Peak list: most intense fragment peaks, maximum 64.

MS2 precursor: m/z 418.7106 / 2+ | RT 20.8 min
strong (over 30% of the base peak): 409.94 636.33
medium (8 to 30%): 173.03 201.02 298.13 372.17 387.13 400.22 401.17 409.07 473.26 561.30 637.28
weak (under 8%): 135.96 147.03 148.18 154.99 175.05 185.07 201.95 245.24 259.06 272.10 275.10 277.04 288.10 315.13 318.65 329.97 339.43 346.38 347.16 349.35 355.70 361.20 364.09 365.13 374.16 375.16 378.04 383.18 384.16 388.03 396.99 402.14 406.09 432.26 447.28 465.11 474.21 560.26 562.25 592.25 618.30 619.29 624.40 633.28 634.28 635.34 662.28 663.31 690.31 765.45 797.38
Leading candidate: AEYTGPAK
Confidence in the match: near certain
Other candidates: none in contention
Formula: C37H57N9O13 | Theoretical neutral mass: 835.4076 Da | Backbone bonds with an ion: 5 of 7 | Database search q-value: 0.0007 | Source protein: Citrate synthase (HNR31_000537, A0A7V9Z4C9) | Location: 355-362 | Observed mass: 835.407 Da | Order not fixed by the main ion series: G5-A7
Explained peaks: [(173.03, "a2"), (201.02, "b2"), (298.13, "y3-NH3"), (318.65, "y6^2"), (364.09, "b3"), (372.17, "y4"), (383.18, "y7^2"), (409.94, "precursor-H2O^2"), (465.11, "b4"), (473.26, "y5"), (474.21, "y5 isotope"), (618.30, "y6-H2O"), (636.33, "y6"), (637.28, "y6 isotope"), (690.31, "b7")]

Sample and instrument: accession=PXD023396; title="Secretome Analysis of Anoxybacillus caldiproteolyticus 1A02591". The sample is from Thermaerobacillus caldiproteolyticus. Secreted proteases of a thermophilic deep-sea hydrothermal vent bacterium were surveyed to understand its role in organic nitrogen degradation. The strain was grown in casein medium and the culture supernatant proteome was analysed in a single run. Recorded for this sample: strain: 1A02591; material: culture supernatant (secretome); medium: casein medium (0.3% casein, 0.2% yeast extract, artificial seawater, pH 7.5); time: 12 h growth at 55°C; extract: TCA/acetone precipitated proteins, trypsin digest; genome: JAEILW000000000. The proteins were cleaved with trypsin. Run on LTQ Orbitrap Elite, fragmented with CID. MS2 resolution: low (0.5 m/z tolerance).